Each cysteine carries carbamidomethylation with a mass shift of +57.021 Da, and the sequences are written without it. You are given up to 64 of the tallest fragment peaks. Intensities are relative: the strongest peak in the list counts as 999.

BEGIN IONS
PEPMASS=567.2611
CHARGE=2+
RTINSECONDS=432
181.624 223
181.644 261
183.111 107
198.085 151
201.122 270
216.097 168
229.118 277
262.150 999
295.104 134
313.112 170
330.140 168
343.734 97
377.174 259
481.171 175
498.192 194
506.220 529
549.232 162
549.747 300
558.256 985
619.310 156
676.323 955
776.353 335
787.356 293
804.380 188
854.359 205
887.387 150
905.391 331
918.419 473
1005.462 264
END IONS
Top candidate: QSNQGLEDSR (prob. 99%)
PTMs: none
Formula: C43H72N16O20
Theoretical neutral mass: 1132.5109 Da
Precursor mass error: -2.8 ppm
Share of listed intensity explained: 69%
Cleavages seen: 8 of 9
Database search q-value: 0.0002
Protein: Pheromone-processing carboxypeptidase KEX1 (KEX1, P09620)
Location: 583-592
Species: Saccharomyces cerevisiae
Neutral mass: 1132.508 Da
Labelled peaks: 262.150: y2 | 377.174: y3 | 506.220: y4 | 619.310: y5 | 676.323: y6 | 804.380: y7 | 918.419: y8 | 1005.462: y9 | 216.097: b2 | 330.140: b3 | 787.356: y7-NH3 | 198.085: b2-H2O | 313.112: b3-NH3 | 498.192: b5-NH3 | 854.359: b8-H2O | 558.256: prec-H2O++

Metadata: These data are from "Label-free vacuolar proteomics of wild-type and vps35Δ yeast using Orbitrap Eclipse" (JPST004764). Taxon: Saccharomyces cerevisiae. The study asks which proteins, especially retromer cargoes, accumulate in the vacuole when the retromer subunit Vps35 is missing. Vacuoles were isolated from wild-type and vps35 deletion budding yeast grown to stationary phase and compared by label-free proteomics. The sample: strain: BY4741; material: isolated vacuoles; genotype: wild type; time: stationary phase. Enzyme used for proteolysis: trypsin. Instrument = Orbitrap Eclipse; fragmentation = HCD.